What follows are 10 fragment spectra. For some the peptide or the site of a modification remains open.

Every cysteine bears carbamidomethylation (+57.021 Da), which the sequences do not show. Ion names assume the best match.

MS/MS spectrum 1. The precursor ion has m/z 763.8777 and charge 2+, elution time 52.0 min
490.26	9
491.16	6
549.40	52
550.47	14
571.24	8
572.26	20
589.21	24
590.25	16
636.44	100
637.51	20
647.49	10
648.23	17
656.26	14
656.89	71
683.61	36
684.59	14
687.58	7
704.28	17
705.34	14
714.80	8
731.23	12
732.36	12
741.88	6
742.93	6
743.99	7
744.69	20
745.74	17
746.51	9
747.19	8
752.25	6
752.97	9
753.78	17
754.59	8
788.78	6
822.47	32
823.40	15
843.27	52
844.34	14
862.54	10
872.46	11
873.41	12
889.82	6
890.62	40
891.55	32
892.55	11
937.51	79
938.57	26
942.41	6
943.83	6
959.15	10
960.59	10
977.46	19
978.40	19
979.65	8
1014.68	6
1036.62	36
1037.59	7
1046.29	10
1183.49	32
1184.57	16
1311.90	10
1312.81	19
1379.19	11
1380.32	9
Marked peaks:
ion	m/z
y5	549.40
y6 +S	636.44
y7 +W	822.47
y8 +D	937.51
y9 +V	1036.62
y10 +F	1183.49
y11 +Q(deam)	1312.81
y11^2	656.89
b7-H2O	873.41
b8-H2O	960.59
y5+i	550.47
y6+i	637.51
y7+i	823.40
y8+i	938.57
y9+i	1037.59
y10+i	1184.57
Call: TIQ(deam)FVDWSPTGFK
Certainty: moderate, 75%
Runners-up: TIQFVDWSPTGFK via the M+1 peak (very weak, 20%)

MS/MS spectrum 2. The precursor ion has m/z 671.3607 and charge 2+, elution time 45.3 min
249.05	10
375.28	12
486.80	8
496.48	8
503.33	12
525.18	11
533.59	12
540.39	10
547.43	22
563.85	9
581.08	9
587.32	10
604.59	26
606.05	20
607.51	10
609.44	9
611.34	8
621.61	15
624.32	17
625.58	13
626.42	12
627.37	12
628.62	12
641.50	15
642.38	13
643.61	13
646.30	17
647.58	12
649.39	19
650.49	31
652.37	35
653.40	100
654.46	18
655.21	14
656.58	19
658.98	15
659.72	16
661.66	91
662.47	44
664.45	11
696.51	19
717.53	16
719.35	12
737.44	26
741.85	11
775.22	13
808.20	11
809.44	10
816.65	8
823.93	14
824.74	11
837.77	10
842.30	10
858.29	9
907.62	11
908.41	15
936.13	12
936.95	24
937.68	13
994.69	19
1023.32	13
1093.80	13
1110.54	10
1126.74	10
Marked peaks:
ion	m/z
y3 +NNK	375.28
y4 +Q	503.33
y6 +LT	717.53
y7 +V	816.65
y9 +YF	1126.74
y9^2	563.85
b4	525.18
b5 +V	624.32
b6 +L	737.44
precursor-H2O^2	661.66
Call: TIYFVLTQNNK via the M+1 peak
Certainty: strong, 90%

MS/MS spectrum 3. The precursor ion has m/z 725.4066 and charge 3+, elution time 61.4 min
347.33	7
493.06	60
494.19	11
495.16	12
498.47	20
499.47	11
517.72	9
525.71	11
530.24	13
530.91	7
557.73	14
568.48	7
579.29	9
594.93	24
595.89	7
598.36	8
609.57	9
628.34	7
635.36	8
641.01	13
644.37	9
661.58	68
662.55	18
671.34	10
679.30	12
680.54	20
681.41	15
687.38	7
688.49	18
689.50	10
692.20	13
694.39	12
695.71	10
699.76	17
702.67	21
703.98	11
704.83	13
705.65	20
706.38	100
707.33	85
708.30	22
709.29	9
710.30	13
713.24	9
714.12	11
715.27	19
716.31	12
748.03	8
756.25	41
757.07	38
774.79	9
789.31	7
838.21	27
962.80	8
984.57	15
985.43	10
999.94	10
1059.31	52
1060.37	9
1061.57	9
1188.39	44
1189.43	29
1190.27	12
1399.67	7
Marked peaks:
ion	m/z
y4	498.47
y5 +Y	661.58
y8 +PIL	984.57
y8^2	493.06
y9^2 +E	557.73
y11^2 +GV	635.36
b10	1059.31
b10^2	530.24
b11 +E	1188.39
b11^2	594.93
b13^2 +PI	699.76
b14^2 +L	756.25
b15^2 +Y	838.21
b18^2 +PIL	999.94
y5-NH3	644.37
b6-H2O	671.34
y5+i	662.55
y8+i	985.43
b10+i	1060.37
b11+i	1189.43
Call: TLLVM(ox)DVDGVEPILYPILR via the M+2 peak
Certainty: strong, 90%

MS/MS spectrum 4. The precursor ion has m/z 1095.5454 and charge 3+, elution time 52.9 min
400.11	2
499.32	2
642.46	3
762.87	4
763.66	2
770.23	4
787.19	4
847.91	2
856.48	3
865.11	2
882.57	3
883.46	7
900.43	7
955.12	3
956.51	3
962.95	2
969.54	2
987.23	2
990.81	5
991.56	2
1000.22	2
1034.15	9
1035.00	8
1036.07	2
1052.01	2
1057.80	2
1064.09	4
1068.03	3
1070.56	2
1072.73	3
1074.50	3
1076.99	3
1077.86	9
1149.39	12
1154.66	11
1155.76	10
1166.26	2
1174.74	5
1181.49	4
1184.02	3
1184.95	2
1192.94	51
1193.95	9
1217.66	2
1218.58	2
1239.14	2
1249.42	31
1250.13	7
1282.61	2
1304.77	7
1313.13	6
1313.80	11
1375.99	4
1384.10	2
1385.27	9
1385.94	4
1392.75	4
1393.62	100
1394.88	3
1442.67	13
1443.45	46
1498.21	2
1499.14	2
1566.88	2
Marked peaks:
ion	m/z
y10	1154.66
y17^2	955.12
y18^2 +A	990.81
y19^2 +S	1034.15
y21^2 +TE	1149.39
y22^2 +S	1192.94
y23^2 +L	1249.42
y24^2 +Q	1313.13
y25^2 +C	1393.62
y26^2 +V	1442.67
b4	400.11
b5 +V	499.32
b7 +CQ	787.19
b8 +L	900.43
b11 +STE	1217.66
b8-H2O	882.57
b8-NH3	883.46
b11+i	1218.58
Call: GNDIVCQLSTESAAEALLEKPPVVNECALR via the M+1 peak
Certainty: moderate, 80%

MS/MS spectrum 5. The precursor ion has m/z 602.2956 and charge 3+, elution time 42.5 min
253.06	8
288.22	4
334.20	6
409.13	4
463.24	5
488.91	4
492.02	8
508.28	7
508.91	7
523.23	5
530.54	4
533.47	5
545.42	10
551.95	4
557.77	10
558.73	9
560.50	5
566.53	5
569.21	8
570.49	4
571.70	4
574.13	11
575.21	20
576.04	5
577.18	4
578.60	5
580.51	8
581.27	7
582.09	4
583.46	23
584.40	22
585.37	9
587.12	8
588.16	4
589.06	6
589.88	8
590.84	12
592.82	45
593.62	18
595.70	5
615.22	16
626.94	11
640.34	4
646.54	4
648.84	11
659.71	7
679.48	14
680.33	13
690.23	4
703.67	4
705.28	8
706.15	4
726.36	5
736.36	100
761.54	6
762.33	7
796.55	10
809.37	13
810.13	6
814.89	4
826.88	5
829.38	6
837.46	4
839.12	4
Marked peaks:
ion	m/z
y9^2	508.28
y10^2 +V	557.77
y11^2 +N	615.22
y12^2 +E	679.48
y13^2 +L	736.36
y14^2 +M(ox)	809.37
b2 +WM(ox)	334.20
b5 +LEN	690.23
Call: WM(ox)LENVPAVADACRR via the M+1 peak
Certainty: very strong, 98%

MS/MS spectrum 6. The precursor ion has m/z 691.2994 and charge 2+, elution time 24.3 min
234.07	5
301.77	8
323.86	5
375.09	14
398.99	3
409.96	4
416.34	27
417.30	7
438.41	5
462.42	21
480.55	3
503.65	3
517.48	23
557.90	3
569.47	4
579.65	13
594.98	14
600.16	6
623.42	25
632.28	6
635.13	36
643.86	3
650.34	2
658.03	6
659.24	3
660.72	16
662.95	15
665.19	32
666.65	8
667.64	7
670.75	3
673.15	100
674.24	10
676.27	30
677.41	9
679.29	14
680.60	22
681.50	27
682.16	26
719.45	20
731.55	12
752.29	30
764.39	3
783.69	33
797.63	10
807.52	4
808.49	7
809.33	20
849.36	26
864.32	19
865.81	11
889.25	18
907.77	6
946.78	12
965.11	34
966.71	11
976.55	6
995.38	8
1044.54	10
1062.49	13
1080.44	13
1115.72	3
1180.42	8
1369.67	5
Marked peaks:
ion	m/z
y4	416.34
y5 +T	517.48
y6 +D	632.28
y7 +S	719.45
b9	864.32
b11 +TP	1062.49
b8-H2O	731.55
b11-H2O	1044.54
precursor-H2O^2	682.16
Call: DSVDGSTSDTPGSR via the M+1 peak
Certainty: very strong, 99%

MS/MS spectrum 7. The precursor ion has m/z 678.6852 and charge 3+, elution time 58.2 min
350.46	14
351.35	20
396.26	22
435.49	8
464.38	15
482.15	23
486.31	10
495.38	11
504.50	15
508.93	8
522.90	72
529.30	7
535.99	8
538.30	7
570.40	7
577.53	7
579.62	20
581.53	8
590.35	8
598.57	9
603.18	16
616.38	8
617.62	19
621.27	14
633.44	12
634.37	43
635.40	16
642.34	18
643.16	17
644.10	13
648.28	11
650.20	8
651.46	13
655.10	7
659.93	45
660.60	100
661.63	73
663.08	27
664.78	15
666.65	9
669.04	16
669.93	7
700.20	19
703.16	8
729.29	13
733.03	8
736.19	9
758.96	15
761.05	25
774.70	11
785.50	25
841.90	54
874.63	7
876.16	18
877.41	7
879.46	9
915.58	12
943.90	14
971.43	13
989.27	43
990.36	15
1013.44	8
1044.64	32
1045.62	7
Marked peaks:
ion	m/z
y3 +FGK	351.35
y4 +L	464.38
y5 +I	577.53
y6 +G	634.37
y10	1044.64
y10^2	522.90
y11^2 +I	579.62
y14^2 +CAQ	758.96
b8	876.16
b9 +I	989.27
b9^2	495.38
b12^2 +PEI	664.78
b15^2 +AGI	785.50
b16^2 +L	841.90
b17^2 +F	915.58
b18^2 +G	943.90
y6-H2O	616.38
y11-H2O^2	570.40
y6+i	635.40
b9+i	990.36
y10+i	1045.62
Call: SAQTECAQIPEIAGILFGK via the M+1 peak
Certainty: strong, 90%

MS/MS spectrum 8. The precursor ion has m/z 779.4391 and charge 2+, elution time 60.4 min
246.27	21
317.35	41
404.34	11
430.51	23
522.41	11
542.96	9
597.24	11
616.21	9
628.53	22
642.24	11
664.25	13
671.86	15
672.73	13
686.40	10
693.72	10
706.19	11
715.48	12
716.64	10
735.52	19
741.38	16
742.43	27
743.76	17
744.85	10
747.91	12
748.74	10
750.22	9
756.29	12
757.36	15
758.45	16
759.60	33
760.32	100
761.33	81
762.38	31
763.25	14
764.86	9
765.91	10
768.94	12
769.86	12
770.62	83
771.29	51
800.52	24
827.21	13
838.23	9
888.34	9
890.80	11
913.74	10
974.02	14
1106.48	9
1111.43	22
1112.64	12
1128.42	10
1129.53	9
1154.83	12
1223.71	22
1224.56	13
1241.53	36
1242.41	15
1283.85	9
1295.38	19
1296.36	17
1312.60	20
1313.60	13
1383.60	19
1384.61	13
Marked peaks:
ion	m/z
y2 +AR	246.27
y3 +A	317.35
y4 +L	430.51
y7 +QQ(deam)L	800.52
y8 +I	913.74
y10 +QL	1154.83
y12^2 +FQ	715.48
b3 +QFQ	404.34
b6 +QLI	758.45
b10	1241.53
b11 +A	1312.60
b6-NH3	741.38
b10-H2O	1223.71
precursor-H2O^2	770.62
precursor-NH3^2	771.29
b10-H2O+i	1224.56
b10+i	1242.41
b11+i	1313.60
Call: QFQQLIQQ(deam)LLAAR
Certainty: weak, 50%
Runners-up: QFQQLIQ(deam)QLLAAR (weak, 45%)

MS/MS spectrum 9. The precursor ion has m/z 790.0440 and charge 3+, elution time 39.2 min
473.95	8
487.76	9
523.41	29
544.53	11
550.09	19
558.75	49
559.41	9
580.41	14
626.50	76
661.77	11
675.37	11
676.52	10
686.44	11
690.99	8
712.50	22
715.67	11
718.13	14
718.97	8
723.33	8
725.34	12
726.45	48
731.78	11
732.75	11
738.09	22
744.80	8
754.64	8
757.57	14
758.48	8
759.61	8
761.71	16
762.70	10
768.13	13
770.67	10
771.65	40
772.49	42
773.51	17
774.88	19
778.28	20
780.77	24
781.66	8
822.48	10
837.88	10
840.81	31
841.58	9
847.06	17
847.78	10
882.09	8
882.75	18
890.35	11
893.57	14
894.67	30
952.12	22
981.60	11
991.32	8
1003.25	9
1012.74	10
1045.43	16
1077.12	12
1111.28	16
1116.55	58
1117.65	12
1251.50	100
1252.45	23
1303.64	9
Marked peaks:
ion	m/z
y7	822.48
y11	1251.50
y11^2	626.50
y12^2 +A	661.77
y14^2 +NA	754.64
y19^2	1012.74
b9^2	487.76
b10 +A	1045.43
b10^2	523.41
b11 +A	1116.55
b11^2	558.75
b14^2 +PNF	738.09
b16^2 +AE	837.88
b17^2 +I	894.67
b18^2 +D	952.12
b21^2 or y21-H2O^2	1111.28
b11+i	1117.65
y11+i	1252.45
Call: KSQQM(ox)LAGNAAPNFAEIDTGCK via the M+1 peak
Certainty: very strong, 99%

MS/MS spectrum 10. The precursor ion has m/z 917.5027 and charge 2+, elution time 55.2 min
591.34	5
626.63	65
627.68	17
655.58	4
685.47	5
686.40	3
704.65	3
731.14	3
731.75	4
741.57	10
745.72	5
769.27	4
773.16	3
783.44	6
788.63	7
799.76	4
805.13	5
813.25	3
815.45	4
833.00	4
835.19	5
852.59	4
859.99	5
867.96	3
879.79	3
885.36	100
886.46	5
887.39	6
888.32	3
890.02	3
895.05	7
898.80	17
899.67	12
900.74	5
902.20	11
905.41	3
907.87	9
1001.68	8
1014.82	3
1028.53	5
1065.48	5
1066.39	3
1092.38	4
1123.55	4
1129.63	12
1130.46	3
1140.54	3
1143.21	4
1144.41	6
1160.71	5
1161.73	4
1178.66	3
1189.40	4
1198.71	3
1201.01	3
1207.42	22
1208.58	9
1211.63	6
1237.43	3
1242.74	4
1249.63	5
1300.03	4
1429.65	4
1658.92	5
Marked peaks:
ion	m/z
y5	626.63
y6 +D	741.57
y8 +M(ox)L	1001.68
y9 +Q	1129.63
y10 +L	1242.74
b6	591.34
b11	1207.42
b15	1658.92
b8-NH3	815.45
precursor-H2O^2	907.87
y5+i	627.68
y9+i	1130.46
b11+i	1208.58
Call: SAVDFALQM(ox)LDPLLKR via the M+1 peak
Certainty: very strong, 99%

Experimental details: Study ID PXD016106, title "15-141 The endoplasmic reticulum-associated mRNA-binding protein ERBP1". Origin (species): Trypanosoma brucei. The sample: material: bloodstream-form cells, affinity-purified protein complexes; extract: tandem affinity purification eluate. Proteolysis: trypsin. MS instrument: LTQ Orbitrap | fragmentation: CID. Fragment m/z values are accurate only to about 0.5.